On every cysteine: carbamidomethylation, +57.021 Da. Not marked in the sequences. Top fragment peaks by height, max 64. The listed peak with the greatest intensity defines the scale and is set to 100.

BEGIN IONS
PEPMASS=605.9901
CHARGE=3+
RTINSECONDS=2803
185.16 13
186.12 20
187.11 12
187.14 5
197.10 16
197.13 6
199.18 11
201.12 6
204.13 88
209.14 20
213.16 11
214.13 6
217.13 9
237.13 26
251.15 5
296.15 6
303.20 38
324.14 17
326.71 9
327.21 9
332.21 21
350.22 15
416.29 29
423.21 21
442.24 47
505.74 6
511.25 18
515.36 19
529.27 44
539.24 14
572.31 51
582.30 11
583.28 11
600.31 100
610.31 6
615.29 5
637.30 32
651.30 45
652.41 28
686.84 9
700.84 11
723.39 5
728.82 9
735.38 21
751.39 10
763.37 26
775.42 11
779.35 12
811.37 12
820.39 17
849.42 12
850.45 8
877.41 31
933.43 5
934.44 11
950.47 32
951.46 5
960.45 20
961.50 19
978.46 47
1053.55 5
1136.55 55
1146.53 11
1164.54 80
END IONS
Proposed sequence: GRLDSAYGGTWHVIVGK (high)
Mods: none
Calculated mass: 1814.9428 Da
Precursor mass error: +3.1 ppm
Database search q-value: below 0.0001
Protein's organism: Leishmania mexicana
Marked peaks:
- 600.31: b6
- 204.13: y2
- 1164.54: b11
- 1136.55: a11
- 572.31: a6
- 442.24: b4
- 978.46: b10
- 651.30: b12²⁺
- 529.27: b5
- 303.20: y3
- 950.47: a10
- 877.41: b9
- 416.29: y4
- 652.41: y6
- 237.13: int. HV
- 763.37: b7
- 735.38: a7
- 423.21: int. WHV
- 960.45: b10-H2O
- 209.14: int. HV-CO
- 186.12: y2-H2O
- 515.36: y5
- 820.39: b8
- 324.14: int. WH
- 197.10: b2-NH3
- 350.22: int. HVI
- 185.16: int. VI-CO
- 187.11: y2-NH3
- 849.42: a9
- 582.30: b6-H2O
- 583.28: b6-NH3
- 213.16: int. VI
- 1146.53: b11-H2O
- 700.84: b13²⁺
- 327.21: b3
- 326.71: y6²⁺
- 214.13: b2
- 296.15: int. WH-CO

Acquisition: Sampled organism(s): Leishmania mexicana MHOM/GT/2001/U1103. The sample: strain: MHOM/GT/2001/U1103 Cas9 T7; material: flagellar skeletons (axonemes) of promastigotes; genotype: parental (Cas9 T7); extract: detergent- and salt-insoluble flagellar skeleton fraction. Digestion enzyme: trypsin. Mass spectrometer Q Exactive, fragmentation HCD.